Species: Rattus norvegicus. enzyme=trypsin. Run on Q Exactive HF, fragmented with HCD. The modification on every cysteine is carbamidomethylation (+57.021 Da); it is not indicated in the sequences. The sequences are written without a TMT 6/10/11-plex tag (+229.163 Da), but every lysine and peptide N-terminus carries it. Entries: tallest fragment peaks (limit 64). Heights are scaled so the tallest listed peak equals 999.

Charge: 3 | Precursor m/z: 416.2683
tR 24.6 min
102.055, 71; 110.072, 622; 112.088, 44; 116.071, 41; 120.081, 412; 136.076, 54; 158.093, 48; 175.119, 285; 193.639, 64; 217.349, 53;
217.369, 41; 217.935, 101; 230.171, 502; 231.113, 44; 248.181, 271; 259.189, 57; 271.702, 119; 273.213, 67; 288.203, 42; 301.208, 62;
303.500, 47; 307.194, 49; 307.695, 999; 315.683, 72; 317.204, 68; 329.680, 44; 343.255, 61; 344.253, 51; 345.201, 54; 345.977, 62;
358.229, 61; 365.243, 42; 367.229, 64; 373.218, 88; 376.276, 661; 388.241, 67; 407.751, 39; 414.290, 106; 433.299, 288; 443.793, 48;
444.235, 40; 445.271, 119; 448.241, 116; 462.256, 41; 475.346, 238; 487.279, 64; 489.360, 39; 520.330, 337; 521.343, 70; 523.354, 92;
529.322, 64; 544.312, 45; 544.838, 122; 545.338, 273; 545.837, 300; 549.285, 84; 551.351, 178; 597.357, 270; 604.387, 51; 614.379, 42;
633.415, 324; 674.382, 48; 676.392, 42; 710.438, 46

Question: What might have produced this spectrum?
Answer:
  RLDISGK - 0.98

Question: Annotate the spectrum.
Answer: 112.088 (imm R-NH3), 193.639 (b1 2+), 230.171 (tag ion), 307.695 (b3 2+), 376.276 (y1), 407.751 (b5 2+), 433.299 (y2), 520.330 (y3), 597.357 (b3-NH3), 614.379 (b3), 633.415 (y4), 710.438 (b4-NH3)